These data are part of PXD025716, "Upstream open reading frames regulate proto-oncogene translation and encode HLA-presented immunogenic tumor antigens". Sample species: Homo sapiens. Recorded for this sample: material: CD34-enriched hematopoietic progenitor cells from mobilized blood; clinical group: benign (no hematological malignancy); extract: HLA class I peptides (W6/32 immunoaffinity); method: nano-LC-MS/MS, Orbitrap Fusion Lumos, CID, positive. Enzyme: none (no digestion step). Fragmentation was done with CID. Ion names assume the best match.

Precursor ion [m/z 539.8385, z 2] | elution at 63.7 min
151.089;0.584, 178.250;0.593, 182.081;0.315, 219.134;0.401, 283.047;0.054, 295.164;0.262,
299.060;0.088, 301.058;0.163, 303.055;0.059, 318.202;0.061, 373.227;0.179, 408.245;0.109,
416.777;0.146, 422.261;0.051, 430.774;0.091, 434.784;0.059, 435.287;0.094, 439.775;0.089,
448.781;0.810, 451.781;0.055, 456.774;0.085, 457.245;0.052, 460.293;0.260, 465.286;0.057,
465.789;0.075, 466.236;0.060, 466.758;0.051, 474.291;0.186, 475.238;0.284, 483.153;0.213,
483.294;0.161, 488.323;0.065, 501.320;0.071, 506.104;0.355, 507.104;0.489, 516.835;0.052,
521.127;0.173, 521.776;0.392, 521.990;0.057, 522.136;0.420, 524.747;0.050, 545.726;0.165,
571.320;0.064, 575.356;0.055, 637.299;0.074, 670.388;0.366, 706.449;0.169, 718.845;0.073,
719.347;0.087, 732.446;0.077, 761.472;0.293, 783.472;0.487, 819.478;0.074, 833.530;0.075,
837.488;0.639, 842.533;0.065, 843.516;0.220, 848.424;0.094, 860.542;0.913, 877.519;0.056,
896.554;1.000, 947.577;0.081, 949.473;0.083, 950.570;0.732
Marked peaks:
219.134: y2 +SI
318.202: y3 +V
706.449: y6 +KFI
837.488: y7 +M
950.570: y8 +I
373.227: b3 +KIM
501.320: b4 +K
761.472: b6 +FI
860.542: b7 +V
430.774: b7^2
947.577: b8 +S
474.291: b8^2
819.478: y7-18
842.533: b7-18
843.516: b7-17
422.261: b7-17^2
465.286: b8-18^2
488.323: int. KFIV
Leading candidate: KIMKFIVSI
Confidence in the match: 99%
Modified residues: none; Chemical formula: C52H91N11O11S; Error: +0.4 ppm; Intensity explained: 31%; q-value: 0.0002; Protein match: Ribonuclease P protein subunit p40 (RPP40, O75818); Neutral mass: 1077.662 Da